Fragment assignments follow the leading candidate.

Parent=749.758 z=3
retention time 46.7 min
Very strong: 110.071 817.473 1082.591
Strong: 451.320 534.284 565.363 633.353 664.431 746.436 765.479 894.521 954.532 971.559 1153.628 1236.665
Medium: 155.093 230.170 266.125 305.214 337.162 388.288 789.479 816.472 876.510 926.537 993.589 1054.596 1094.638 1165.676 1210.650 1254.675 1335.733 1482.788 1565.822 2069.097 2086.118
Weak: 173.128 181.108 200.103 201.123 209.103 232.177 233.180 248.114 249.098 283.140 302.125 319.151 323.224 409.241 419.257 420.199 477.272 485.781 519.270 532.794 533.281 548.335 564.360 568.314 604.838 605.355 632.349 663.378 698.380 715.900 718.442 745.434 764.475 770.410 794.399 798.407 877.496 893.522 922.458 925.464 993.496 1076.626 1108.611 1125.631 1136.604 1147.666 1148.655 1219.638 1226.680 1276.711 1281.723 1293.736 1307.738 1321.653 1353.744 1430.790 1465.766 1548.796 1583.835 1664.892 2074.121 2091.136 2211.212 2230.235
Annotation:
y1+ +K[+304.2071]	451.320
y2+ +N	565.363
y3+ +V	664.431
y4+ +T	765.479
y5+ +E	894.521
y6+ +V	993.589
y7+ +T	1094.638
y8+ +A	1165.676
y9+ +Q	1293.736
y10+ +H	1430.790
y10++	715.900
b1+ +[+304.2071]-N	419.257
b2+ +D	534.284
b3+ +V	633.353
b4+ +L	746.436
b5+ +A	817.473
b6+ +H	954.532
b7+ +Q	1082.591
b8+ +A	1153.628
b9+ +T	1254.675
b10+ +V	1353.744
b11+ +E	1482.788
b12+ +T	1583.835
y2-NH3+	548.335
y5-H2O+	876.510
y5-NH3+	877.496
y7-H2O+	1076.626
y8-H2O+	1147.666
y8-NH3+	1148.655
y9-NH3+	1276.711
b7-H2O++	532.794
b7-NH3++	533.281
b8-NH3+	1136.604
b8-H2O++	568.314
b9-H2O+	1236.665
b10-H2O+	1335.733
b11-NH3+	1465.766
b12-H2O+	1565.822
b13-H2O+	1664.892
a3+	605.355
a4+	718.442
a5+	789.479
a6+	926.537
a7+	1054.596
a8+	1125.631
a9+	1226.680
int. TV-CO	173.128
int. AH-CO	181.108
int. QA	200.103
int. TV	201.123
int. AH	209.103
int. HQ	266.125
int. AHQ	337.162
imm. H	110.071
cleaved tag	305.214
Best hit: [+304.2071]-NDVLAHQATVETVNK[+304.2071], probability 0.99
Modified residues: a TMTpro tag on the N-terminus and a TMTpro tag on K15; Calculated monoisotopic mass: 2246.2516 Da; Matched intensity: 85%; Cleavages seen: 14 of 14; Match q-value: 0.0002; From protein: Microtubule-actin cross-linking factor 1 (Macf1, D3ZHV2); Organism: Rattus norvegicus; Order taken from the database: none

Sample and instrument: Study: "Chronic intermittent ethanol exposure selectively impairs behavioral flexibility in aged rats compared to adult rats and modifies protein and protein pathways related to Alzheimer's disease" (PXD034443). Source species: Rattus norvegicus. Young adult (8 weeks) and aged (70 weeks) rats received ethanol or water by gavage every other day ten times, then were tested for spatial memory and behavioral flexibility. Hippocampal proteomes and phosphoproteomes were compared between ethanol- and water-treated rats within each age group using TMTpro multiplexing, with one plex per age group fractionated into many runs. The digesting enzyme was trypsin. Mass spectrometer used: Q Exactive HF.